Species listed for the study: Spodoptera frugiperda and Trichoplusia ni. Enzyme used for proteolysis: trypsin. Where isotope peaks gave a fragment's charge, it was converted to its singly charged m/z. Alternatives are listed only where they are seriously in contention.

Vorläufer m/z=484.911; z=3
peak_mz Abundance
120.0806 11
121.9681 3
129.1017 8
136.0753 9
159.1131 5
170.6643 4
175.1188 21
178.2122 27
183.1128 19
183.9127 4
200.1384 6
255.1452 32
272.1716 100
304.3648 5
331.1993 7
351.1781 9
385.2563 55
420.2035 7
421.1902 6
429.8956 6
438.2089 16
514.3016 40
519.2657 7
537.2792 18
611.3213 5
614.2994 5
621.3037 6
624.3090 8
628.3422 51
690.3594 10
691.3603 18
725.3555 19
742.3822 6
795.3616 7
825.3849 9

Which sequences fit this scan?
VNHSVSSNNELPR (0.99)

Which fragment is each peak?
272.1716 y(2), 385.2563 y(3), 628.3422 y(5), 514.3016 y(4), 255.1452 y(2)-NH3, 175.1188 y(1), 725.3555 y(6)-NH3, 537.2792 b(5), 438.2089 b(4), 825.3849 b(8), 351.1781 b(3), 624.3090 b(6), 420.2035 b(4)-H2O, 519.2657 b(5)-H2O, 742.3822 y(6), 611.3213 y(5)-NH3

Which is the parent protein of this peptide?
Exosome complex component RRP4 (LOC113492526, A0A7E5VBY2, Trichoplusia ni), residues 14 to 26.

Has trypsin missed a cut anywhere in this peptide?
Zero missed sites.